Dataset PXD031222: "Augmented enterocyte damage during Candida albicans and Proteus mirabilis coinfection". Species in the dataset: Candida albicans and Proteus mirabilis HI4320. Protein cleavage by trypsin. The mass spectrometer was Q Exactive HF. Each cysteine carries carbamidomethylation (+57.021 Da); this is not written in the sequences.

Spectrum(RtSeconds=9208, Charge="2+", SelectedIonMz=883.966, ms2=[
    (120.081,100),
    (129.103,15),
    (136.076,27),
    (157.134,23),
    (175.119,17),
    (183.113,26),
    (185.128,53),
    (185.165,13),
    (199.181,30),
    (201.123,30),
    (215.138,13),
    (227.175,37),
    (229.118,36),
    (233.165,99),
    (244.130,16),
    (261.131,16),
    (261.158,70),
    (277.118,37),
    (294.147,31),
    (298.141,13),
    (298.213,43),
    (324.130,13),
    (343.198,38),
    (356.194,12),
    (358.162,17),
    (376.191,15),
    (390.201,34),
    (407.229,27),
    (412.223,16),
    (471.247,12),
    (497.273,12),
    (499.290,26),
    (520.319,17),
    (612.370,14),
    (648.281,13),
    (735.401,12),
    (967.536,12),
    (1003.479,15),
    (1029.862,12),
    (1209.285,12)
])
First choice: LFEVEVESVNTLLM[Oxidation]K (0.90)
PTMs: oxidation on M14
Explained intensity: 43%
Protein's organism: Proteus mirabilis
Observed mass: 1765.917 Da
Stretches of unproven order: L1-F2, V4-V9, N10-T11, M14-K15
Matched peaks: 120.081 = Imm-F, 233.165 = a2, 261.158 = b2, 277.118 = y2-17, 390.201 = b3, 294.147 = y2, 407.229 = y3, 358.162 = int. EVE, 520.319 = y4, 129.103 = y1-18, 735.401 = y6